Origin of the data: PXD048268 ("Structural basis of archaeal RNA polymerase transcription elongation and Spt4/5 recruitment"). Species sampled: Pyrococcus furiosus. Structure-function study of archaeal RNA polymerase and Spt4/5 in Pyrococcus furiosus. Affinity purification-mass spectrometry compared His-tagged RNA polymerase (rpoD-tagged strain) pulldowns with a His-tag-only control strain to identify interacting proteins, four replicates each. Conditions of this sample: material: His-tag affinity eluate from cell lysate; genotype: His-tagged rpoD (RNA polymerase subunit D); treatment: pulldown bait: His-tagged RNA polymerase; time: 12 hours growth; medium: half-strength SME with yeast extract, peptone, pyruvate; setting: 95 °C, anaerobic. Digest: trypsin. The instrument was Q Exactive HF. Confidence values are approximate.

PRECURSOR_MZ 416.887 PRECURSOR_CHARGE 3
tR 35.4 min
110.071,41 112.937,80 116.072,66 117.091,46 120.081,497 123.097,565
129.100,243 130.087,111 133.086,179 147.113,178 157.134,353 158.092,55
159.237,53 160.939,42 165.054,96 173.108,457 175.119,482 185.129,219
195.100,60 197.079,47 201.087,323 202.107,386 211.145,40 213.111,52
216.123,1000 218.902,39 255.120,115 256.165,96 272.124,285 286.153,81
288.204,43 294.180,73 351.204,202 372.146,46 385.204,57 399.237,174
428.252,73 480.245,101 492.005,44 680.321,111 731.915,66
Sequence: ALAEALAEEGFK (99%)
Calculated mass: 1247.6398 Da | Explained intensity: 35% | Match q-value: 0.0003 | Source protein: Serine hydroxymethyltransferase (glyA, Q8U039) | Protein positions: 294-305
Peak identities: 120.08 = imm. F, 129.10 = y1-H2O+, 130.09 = y1-NH3+, 147.11 = y1+, 157.13 = a2+, 185.13 = b2+, 256.17 = b3+, 272.12 = int(AEA), 294.18 = y2+, 351.20 = y3+, 385.20 = b4+, 480.25 = y4+, 680.32 = y6+